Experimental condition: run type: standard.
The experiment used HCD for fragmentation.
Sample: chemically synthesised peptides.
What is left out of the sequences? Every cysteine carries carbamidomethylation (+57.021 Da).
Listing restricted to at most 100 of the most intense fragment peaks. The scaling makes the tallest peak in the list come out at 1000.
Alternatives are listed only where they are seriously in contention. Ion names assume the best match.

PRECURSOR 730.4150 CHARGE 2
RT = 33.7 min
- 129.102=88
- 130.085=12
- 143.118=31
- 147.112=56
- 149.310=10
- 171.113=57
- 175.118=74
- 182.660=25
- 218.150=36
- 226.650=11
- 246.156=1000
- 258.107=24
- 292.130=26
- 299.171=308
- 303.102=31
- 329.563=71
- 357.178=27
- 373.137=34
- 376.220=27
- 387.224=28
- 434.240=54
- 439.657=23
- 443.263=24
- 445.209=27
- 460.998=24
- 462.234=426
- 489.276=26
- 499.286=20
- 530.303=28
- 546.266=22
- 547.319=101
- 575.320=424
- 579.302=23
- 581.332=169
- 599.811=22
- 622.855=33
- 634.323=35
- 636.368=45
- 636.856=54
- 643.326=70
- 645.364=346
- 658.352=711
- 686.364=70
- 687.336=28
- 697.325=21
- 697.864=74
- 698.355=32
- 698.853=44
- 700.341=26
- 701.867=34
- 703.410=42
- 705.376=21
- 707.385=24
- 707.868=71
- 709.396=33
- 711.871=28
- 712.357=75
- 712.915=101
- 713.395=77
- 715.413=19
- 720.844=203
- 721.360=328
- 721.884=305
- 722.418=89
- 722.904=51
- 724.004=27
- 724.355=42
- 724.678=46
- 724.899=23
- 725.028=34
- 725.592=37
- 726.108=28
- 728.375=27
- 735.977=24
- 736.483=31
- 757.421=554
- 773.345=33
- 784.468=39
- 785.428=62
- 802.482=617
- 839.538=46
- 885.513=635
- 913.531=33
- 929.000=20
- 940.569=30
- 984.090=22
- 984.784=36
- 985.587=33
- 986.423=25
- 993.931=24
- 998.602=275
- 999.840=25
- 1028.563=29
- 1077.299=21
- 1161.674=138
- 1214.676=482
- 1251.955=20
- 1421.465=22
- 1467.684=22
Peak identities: 175.12 [y1]; 246.16 [y2]; 658.35 [y6]; 757.42 [y7]; 885.51 [y8]; 443.26 [y8^2]; 581.33 [y10^2]; 645.36 [y11^2]; 171.11 [b2]; 299.17 [b3]; 462.23 [b4]; 575.32 [b5]; 703.41 [b6]; 802.48 [b7]; 998.60 [b9]; 1214.68 [b11]; 636.86 [y11-17^2]; 445.21 [b4-17]; 784.47 [b7-18]; 143.12 [a2]; 434.24 [a4]; 547.32 [a5]; 292.13 [QY internal]
Peptide: GIQYIKVPVTDAR (prob. 0.99)
Modifications: none; Calculated mass: 1458.8195 Da; Share of listed intensity explained: 64%; Residues the ladder does not order: G1-I2, P8-V9, T10-D11